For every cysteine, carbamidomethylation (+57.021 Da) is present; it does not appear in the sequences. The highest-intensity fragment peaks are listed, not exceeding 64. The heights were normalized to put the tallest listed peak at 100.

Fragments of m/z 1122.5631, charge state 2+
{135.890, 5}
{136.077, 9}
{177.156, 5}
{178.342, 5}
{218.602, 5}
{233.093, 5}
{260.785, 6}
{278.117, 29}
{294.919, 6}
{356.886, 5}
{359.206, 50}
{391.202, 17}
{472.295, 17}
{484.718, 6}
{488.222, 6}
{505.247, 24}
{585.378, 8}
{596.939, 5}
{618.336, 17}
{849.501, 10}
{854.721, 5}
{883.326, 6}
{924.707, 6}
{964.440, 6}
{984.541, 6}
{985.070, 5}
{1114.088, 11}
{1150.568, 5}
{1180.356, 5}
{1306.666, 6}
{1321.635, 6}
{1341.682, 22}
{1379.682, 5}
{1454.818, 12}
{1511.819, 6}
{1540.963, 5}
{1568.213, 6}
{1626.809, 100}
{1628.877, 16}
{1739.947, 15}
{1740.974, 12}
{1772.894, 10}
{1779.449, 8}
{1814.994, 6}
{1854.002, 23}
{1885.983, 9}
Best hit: YNINLN[Deamidated]GIEDFTTYLLPSR [90%]
Mods: deamidation on N6 | Calculated monoisotopic mass: 2243.1110 Da | Precursor mass error: +0.3 ppm | Intensity explained: 55% | Source protein: Rps22-like protein (D9YM20) | Observed mass: 2243.112 Da | Stretches of unproven order: Y1-N2, N6-I8, E9-T12, T13-Y14, P17-R19
Fragment matches:
- 136.077: immonium Y
- 278.117: b2
- 359.206: y3
- 391.202: b3
- 472.295: y4
- 488.222: b4-NH3
- 505.247: b4
- 585.378: y5
- 618.336: b5
- 849.501: y7
- 1341.682: y11
- 1626.809: y14

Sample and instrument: The specimen is from Diplonema papillatum. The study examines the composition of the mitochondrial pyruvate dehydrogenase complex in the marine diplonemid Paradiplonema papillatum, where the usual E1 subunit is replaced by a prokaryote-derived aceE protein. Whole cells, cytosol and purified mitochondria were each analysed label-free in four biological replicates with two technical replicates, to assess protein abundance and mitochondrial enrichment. Sample conditions: strain: ATCC 50162; material: cells; medium: ocean salt medium with 1% horse serum and 0.04% yeast extract; time: late exponential phase. Protease: trypsin. The mass spectrometer used for acquisition was LTQ Orbitrap Elite. Note that fragments of known charge are reported as if singly charged.